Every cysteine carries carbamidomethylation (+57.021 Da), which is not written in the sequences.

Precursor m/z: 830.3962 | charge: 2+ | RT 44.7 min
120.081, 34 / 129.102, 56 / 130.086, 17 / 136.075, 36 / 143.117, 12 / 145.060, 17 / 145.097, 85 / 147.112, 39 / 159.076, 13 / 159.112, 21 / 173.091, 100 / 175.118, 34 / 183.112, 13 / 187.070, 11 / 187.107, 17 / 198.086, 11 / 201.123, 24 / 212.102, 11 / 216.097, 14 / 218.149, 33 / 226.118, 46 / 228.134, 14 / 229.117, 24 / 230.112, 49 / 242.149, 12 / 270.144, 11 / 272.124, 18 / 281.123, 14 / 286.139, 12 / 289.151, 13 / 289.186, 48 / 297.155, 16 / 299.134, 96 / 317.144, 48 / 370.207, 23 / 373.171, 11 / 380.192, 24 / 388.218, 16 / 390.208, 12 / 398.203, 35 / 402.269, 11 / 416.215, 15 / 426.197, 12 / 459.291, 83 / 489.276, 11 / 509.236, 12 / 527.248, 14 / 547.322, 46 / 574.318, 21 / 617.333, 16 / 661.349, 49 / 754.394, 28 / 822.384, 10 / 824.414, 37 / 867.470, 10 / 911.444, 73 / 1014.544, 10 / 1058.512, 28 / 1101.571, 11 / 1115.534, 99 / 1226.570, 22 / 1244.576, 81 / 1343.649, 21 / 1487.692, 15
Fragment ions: y1 at 175.118, y4 at 390.208, y5 at 489.276, y6 at 617.333, y7 at 754.394, y8 at 867.470, y9 at 1014.544, y10 at 1101.571, F immonium at 120.081
Matches:
1. NGDSANSFIHQVASGR (confidence 0.90)
Calculated monoisotopic mass: 1658.7761 Da; Mass error: +1.1 ppm; Explained intensity: 9%; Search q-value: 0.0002; Taxon: Phaeodactylum tricornutum; Neutral mass: 1658.778 Da; Stretches of unproven order: N1-N6, A13-G15

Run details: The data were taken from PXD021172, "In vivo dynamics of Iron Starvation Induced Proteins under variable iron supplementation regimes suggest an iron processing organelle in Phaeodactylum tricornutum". The sample under study is from Phaeodactylum tricornutum. Sample details: material: cells. The digesting enzyme was trypsin. The instrument in this experiment was Q Exactive Plus.